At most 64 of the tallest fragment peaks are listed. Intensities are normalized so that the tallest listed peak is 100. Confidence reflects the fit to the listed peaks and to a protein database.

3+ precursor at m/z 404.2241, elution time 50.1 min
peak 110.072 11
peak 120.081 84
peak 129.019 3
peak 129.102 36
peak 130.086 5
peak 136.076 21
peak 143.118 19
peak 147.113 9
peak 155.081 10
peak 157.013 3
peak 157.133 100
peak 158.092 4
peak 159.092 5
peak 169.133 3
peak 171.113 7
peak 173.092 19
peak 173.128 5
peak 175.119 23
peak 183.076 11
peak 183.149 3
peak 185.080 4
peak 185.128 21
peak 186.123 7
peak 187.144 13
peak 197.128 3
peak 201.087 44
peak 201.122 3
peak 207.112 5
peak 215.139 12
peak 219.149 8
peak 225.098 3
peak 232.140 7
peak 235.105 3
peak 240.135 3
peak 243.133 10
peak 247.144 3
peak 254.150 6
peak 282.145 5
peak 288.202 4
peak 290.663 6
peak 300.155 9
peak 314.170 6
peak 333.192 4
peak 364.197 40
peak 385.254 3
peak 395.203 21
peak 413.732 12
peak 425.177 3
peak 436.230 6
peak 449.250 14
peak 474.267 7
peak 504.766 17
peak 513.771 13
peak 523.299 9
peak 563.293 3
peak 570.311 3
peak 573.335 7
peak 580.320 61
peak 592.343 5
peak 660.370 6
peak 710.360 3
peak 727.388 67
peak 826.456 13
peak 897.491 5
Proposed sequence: ALEAVFGKYGR - 99%
PTMs: none
Elemental formula: C56H87N15O15
Calculated mass: 1209.6506 Da
Error: -0.1 ppm
Explained intensity: 80%
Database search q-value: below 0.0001
Organism: Homo sapiens
Measured neutral mass: 1209.650 Da
Residues the ladder does not order: none
Peak assignments: F immonium (120.081); Y immonium (136.076); internal-AV-CO (143.118); a2 (157.133); y1-NH3 (158.092); internal-AV (171.113); internal-EA-CO (173.092); y1 (175.119); internal-EA-H2O (183.076); b2 (185.128); internal-GK (186.123); internal-EA (201.087); internal-LE-CO (215.139); internal-VF-CO (219.149); y2 (232.140); internal-LE (243.133); internal-VF (247.144); internal-EAV-H2O (282.145); y5 2+ (290.663); internal-EAV (300.155); b3 (314.170); internal-FGK (333.192); y6 2+ (364.197); y3 (395.203); y7 2+ (413.732); y8 2+ (449.250); y9-H2O 2+ (504.766); y9 2+ (513.771); y4 (523.299); y5-NH3 (563.293); y10 2+ (570.311); y5 (580.320); y6-NH3 (710.360); y6 (727.388); y7 (826.456); y8 (897.491)

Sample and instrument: The sample derives from Homo sapiens. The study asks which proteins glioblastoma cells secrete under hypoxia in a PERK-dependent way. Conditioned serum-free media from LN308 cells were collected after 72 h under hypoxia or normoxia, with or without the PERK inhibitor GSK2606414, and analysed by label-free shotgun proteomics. Recorded for this sample: strain: LN308 glioblastoma cell line; material: conditioned medium (secretome); medium: serum-free DMEM; extract: ethanol-precipitated proteins, tryptic digest. Enzyme used for proteolysis: trypsin. The fragmentation method was HCD, and the measurements were made on Q Exactive.